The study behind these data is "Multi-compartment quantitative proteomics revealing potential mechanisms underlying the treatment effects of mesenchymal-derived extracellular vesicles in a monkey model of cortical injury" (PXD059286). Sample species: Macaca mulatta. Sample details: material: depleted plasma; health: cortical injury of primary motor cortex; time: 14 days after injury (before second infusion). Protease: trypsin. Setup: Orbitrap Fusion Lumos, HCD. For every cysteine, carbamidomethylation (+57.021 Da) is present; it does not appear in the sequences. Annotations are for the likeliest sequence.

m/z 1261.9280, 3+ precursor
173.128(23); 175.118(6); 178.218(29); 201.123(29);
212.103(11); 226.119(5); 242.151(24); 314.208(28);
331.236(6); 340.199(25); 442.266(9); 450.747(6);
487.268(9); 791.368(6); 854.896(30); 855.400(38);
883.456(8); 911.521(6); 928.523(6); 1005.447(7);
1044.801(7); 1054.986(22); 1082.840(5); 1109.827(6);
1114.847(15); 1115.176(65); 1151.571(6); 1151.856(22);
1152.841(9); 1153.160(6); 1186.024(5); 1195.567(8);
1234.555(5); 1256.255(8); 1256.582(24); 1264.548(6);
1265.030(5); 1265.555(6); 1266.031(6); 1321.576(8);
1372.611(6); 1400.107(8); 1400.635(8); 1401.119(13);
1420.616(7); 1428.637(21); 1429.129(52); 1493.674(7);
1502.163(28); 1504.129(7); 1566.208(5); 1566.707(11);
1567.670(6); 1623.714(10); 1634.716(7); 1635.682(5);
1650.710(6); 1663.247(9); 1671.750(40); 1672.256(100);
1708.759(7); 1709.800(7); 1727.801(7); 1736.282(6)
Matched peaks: y1 +R at 175.118, y7^2 at 450.747, y15 at 1708.759, y15^2 at 854.896, y17^2 +WD at 1005.447, y18^2 +V at 1054.986, y22^2 at 1264.548, y25^2 +GTI at 1400.107, y26^2 +G at 1428.637, y27^2 +F at 1502.163, y28^2 +K at 1566.208, y30^2 +PN at 1671.750, b2 +SL at 201.123, b3 +L at 314.208, b4 +Q at 442.266, b8 at 928.523, y7-NH3 at 883.456, y30-NH3^2 at 1663.247, a2 at 173.128, precursor-NH3^3 at 1256.255, int PNK at 340.199, int PNKF at 487.268, y15^2 13C at 855.400, precursor-NH3^3 13C at 1256.582, y26^2 13C at 1429.129, y28^2 13C at 1566.707, y30^2 13C at 1672.256
Putative peptide: SLLQPNKFGGTICSGDVWDQASCSSSTPCIRQAR - 90%
Precursor mass error: +1.5 ppm
Matched intensity: 60%
Bonds covered: 13 of 33
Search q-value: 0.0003
Precursor neutral mass: 3782.762 Da
Order taken from the database: S1-L2, P5-N6, G10-I12, C13-D16, W18-D19, Q20-T27, P28-A33